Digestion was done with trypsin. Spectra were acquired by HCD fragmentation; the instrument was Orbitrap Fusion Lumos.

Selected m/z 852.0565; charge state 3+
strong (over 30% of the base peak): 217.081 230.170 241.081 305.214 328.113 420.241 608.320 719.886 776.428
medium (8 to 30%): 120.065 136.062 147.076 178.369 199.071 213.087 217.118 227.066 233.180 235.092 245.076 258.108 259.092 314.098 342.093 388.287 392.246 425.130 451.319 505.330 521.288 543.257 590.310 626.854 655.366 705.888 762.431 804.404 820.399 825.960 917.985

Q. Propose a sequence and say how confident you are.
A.
- [TMTpro]-DTSPDK[TMTpro]GELVS[Phospho]DEEEDT	98%

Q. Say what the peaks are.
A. b8(2+) at 719.886; b9(2+) at 776.428; b3 at 608.320; int EE-18 at 241.081; y2-18 at 217.081; b1 at 420.241; intact tag at 305.214; b5 at 820.399; a1 at 392.246; b6(2+) at 626.854; b12-98(2+) at 917.985; int DE at 245.076; int EE at 259.092; b2 at 521.288; y1 at 120.065; b7(2+) at 655.366; y2 at 235.092; int DE-18 at 227.066; int PD at 213.087; b3-18 at 590.310; b10(2+) at 825.960

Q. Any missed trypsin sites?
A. The count is 1, after K6.